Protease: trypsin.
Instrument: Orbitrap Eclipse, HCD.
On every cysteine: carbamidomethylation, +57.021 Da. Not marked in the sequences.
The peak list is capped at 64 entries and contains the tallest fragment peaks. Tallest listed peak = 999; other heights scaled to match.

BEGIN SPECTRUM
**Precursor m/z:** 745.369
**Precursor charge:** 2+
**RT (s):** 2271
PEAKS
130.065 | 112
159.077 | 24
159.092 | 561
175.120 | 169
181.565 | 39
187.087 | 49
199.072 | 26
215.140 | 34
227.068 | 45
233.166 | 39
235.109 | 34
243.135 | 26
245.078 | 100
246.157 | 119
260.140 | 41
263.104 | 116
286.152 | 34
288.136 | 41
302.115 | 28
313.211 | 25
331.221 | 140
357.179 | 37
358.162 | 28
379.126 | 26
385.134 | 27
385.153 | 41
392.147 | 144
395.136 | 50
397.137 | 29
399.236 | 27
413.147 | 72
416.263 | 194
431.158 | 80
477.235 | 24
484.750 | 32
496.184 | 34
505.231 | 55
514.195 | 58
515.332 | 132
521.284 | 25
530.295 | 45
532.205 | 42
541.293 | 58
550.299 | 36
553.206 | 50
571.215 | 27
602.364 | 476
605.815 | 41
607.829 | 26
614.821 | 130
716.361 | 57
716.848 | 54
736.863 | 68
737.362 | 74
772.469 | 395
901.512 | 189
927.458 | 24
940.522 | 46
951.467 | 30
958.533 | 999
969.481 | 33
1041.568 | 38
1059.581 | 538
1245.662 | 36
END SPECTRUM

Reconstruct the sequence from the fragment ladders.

Precursor at m/z 745.369 and 2+, hence neutral mass 1488.723 Da.

y series, read from the C-terminus, starting from water plus a proton (19.018):
y1 175.120: +156.102 = R
y2 246.157: +71.037 = A
y 416.263: +170.106 = possibly A + V, or G + L/I
y 515.332: +99.069 = V
y 602.364: +87.032 = S
y 772.469: +170.105 = possibly A + V, or G + L/I
y 901.512: +129.043 = E
y 958.533: +57.021 = G
y 1059.581: +101.048 = T
y 1245.662: +186.081 = W
Remaining mass between the last y ion and MH+: 244.07 = possibly D + E, or M(+15.99) + P

From the N-terminus, the b series, with one proton (1.007) as its origin:
b2 245.078: +244.071 = possibly D + E, or M(+15.99) + P
b3 431.158: +186.080 = W
b4 532.205: +101.047 = T

What the steps support is <gap 244.071>WTGE<gap 170.105>SV<gap 170.106>AR; they leave the rest open.

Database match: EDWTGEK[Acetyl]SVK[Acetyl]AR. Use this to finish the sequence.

ED accounts for the 244.071 gap (calc. 244.070).
K[Acetyl] accounts for the 170.105 gap (calc. 170.106).
K[Acetyl] accounts for the 170.106 gap (calc. 170.106).
Whole peptide: calculated 1488.721 Da, measured 1488.723.

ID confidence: 0.90
Fragment annotation:
m/z 159.077: int TG
m/z 159.092: imm W
m/z 175.120: y1
m/z 227.068: b2-H2O
m/z 245.078: b2
m/z 246.157: y2
m/z 260.140: int WT-CO
m/z 288.136: int WT
m/z 302.115: int DW
m/z 357.179: int GEK[Acetyl]
m/z 399.236: y3-NH3
m/z 413.147: b3-H2O
m/z 416.263: y3
m/z 431.158: b3
m/z 514.195: b4-H2O
m/z 515.332: y4
m/z 521.284: y9-H2O++
m/z 530.295: y9++
m/z 532.205: b4
m/z 571.215: b5-H2O
m/z 602.364: y5
m/z 614.821: y10-NH3++
m/z 736.863: parent-NH3++
m/z 737.362: parent-NH3++ isotope
m/z 772.469: y6
m/z 901.512: y7
m/z 940.522: y8-H2O
m/z 958.533: y8
m/z 1041.568: y9-H2O
m/z 1059.581: y9
m/z 1245.662: y10